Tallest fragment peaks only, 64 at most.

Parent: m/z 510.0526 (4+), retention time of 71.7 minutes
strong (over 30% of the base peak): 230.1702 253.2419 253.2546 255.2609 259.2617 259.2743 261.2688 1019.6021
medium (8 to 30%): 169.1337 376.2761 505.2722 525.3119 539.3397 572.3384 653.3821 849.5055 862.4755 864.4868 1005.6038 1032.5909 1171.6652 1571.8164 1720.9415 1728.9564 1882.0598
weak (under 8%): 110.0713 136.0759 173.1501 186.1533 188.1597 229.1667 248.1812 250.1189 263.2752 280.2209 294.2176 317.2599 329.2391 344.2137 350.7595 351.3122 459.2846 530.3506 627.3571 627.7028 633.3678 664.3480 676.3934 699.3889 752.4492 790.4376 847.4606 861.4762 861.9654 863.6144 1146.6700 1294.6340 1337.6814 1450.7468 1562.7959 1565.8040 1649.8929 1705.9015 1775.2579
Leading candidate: (tmt)-K(tmt)IGC(cam)DRPVNYK(tmt)
Est. probability: 0.90
Modifications: a TMT 6/10/11-plex tag on the N-terminus, a TMT 6/10/11-plex tag on K1, carbamidomethylation on C4 and a TMT 6/10/11-plex tag on K11
Error: +0.2 ppm
Explained intensity: 20%
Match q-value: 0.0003
From protein: Enoyl reductase (ER) domain-containing protein (MGAL_10B037349, A0A8B6CCE9)
Protein's organism: Mytilus galloprovincialis
Order not fixed by the main ion series: G3-C4
Fragment assignments: 230.1702 [tag ion]; 1171.6652 [b6-NH3+]; 1032.5909 [b5+]; 376.2761 [y1+]; 653.3821 [y3+]; 539.3397 [y2+]; 849.5055 [y5+]; 1005.6038 [y6+]; 136.0759 [immonium Y]; 1337.6814 [y9+]; 294.2176 [b1++]; 459.2846 [b4++]; 350.7595 [b2++]; 752.4492 [y4+]

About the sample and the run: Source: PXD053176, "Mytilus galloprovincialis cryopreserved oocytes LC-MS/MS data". The sample was obtained from Mytilus galloprovincialis. Protein extraction, acetone precipitation, TCEP reduction, iodoacetamide alkylation, trypsin digestion, TMT10plex labelling, multiplexing and pre-fractionation into 8 fractions; LC-ESI-MS/MS on an LTQ Orbitrap Elite. The sample: material: oocytes; multiplexed conditions: seawater control, DMSO 1.5 M, ethylene glycol 1.5 M, each cryoprotectant with flash freezing or monitored slow freezing; fraction: 7. Protease for the digest: trypsin. MS/MS acquired on LTQ Orbitrap Elite.